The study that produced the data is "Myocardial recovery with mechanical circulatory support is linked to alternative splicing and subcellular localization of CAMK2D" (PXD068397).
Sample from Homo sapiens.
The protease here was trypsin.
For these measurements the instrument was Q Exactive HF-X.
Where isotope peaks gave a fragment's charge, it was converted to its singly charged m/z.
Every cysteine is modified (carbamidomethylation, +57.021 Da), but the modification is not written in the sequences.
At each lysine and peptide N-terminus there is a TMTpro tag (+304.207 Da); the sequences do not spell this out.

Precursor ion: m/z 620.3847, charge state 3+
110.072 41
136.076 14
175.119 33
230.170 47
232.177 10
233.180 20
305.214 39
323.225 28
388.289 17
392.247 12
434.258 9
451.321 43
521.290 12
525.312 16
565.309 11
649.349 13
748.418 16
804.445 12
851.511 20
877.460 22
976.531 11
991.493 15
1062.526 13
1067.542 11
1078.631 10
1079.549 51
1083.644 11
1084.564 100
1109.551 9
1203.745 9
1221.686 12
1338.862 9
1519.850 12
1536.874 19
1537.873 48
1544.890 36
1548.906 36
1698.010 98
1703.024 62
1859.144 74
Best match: SEAGVEVKK - fairly high, 90%
Modifications: only the fixed ones | Molecular formula: C64[13C]21H146N14[15N]6O24 | Bond coverage: 7 of 8 | Observed mass: 1858.132 Da
Fragment matches: 305.21: cleaved tag | 392.25: b1 | 451.32: y1 | 521.29: b2 | 649.35: b4 | 748.42: b5 | 877.46: b6 | 976.53: b7 | 1338.86: y7 | 1859.14: prec